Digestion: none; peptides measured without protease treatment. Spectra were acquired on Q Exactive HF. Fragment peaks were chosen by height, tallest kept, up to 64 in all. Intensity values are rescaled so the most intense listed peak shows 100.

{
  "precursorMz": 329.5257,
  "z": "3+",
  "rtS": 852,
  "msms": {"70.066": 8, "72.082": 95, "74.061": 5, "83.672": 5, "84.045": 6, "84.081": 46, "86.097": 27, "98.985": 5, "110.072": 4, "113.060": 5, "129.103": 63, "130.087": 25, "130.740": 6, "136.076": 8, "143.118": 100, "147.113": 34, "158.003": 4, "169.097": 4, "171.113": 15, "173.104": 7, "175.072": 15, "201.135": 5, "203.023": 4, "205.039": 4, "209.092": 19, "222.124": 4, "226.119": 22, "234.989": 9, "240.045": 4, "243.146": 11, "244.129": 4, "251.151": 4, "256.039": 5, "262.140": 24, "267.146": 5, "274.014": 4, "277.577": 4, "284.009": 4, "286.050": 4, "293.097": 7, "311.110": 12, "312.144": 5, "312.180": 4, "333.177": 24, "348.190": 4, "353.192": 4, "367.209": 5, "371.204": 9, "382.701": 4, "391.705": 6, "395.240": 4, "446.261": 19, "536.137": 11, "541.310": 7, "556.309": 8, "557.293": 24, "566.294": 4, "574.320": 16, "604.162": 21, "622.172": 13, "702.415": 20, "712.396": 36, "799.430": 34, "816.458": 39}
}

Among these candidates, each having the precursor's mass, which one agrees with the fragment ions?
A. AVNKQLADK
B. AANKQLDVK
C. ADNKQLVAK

A, that is, AVNKQLADK. Series b and y, matched ions: 10 for A, 3 for B and 2 for C.

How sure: very strong
Peaks accounted for:
* 147.113 = y1
* 74.061 = y1++
* 262.140 = y2
* 333.177 = y3
* 446.261 = y4
* 574.320 = y5
* 702.415 = y6
* 816.458 = y7
* 171.113 = b2
* 541.310 = b5
* 129.103 = y1-H2O
* 130.087 = y1-NH3
* 244.129 = y2-H2O
* 556.309 = y5-H2O
* 557.293 = y5-NH3
* 799.430 = y7-NH3
* 267.146 = b3-H2O
* 395.240 = b4-H2O
* 143.118 = a2
* 243.146 = int NK
* 371.204 = int NKQ
* 72.082 = imm V
* 84.045 = imm Q-NH3
* 84.081 = imm K-NH3
* 86.097 = imm L/I